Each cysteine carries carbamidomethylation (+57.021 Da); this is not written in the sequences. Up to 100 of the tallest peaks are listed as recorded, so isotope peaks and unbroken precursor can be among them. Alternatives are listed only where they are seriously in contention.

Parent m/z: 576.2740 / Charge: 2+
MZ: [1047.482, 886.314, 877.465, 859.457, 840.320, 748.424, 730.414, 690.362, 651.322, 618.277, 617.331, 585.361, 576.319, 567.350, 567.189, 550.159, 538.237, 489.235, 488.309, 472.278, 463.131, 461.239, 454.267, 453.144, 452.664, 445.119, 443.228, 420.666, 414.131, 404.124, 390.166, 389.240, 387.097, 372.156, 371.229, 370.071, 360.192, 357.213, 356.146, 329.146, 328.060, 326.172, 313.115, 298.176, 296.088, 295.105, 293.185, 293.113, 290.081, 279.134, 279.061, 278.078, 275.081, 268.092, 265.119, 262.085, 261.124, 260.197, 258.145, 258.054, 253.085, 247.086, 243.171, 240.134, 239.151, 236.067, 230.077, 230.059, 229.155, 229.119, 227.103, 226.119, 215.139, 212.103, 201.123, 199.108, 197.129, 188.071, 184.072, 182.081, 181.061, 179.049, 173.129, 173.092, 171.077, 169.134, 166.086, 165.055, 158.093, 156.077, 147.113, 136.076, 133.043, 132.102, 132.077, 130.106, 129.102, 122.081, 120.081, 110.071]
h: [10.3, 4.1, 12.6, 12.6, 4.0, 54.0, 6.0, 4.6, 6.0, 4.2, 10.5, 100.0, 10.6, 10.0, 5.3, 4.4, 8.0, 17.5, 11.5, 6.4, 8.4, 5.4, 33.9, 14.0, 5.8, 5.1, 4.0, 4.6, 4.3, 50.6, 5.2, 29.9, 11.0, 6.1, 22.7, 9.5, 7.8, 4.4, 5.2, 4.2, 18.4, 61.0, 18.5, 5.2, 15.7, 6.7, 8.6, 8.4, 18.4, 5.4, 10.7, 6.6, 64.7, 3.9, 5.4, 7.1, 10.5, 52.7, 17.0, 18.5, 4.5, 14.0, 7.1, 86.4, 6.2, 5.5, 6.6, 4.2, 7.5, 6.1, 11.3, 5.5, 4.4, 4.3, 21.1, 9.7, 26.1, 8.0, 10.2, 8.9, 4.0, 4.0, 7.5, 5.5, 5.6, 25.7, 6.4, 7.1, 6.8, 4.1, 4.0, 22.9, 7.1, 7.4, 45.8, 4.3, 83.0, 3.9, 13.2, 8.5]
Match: NCEYPVEKL
Assignment confidence: 0.99
Precursor mass error: +0.5 ppm | Matched intensity: 47% | Backbone bonds with an ion: 7 of 8 | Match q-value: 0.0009 | Measured neutral mass: 1150.533 Da | Residues whose order the peaks leave open: N1-C2
Identified fragments: y1 +L = 132.102, y2 +K = 260.197, y3 +E = 389.240, y4 +V = 488.309, y5 +P = 585.361, y5 2+ = 293.185, y6 +Y = 748.424, y7 +E = 877.465, b2 +NC = 275.081, b3 +E = 404.124, b4 +Y = 567.189, y2-NH3 = 243.171, y3-H2O = 371.229, y5-H2O = 567.350, y6-H2O = 730.414, y7-H2O = 859.457, b2-NH3 = 258.054, b3-NH3 = 387.097, b4-NH3 = 550.159, a2 = 247.086, int PVE = 326.172, int VEK = 357.213, int YPV = 360.192, int EYP-H2O = 372.156, int EYP = 390.166, int CEY = 453.144, int PVEK = 454.267, int EYPV = 489.235, immonium C(cam) = 133.043, immonium Y = 136.076

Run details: The sample was prepared from Caenorhabditis elegans. Recorded for this sample: strain: syp-4::ha(ie29); gfp::cosa-1(meIs8); genotype: HA-tagged SYP-4, GFP-tagged COSA-1; material: meiotic nuclei from germline; time: young adult (48 hours after L1); medium: peptone-enriched nematode growth medium with E. coli OP50; treatment: bait: anti-HA antibody (SYP-4::HA); extract: anti-HA immunoprecipitation, in-gel digestion. The digest was prepared with chymotrypsin.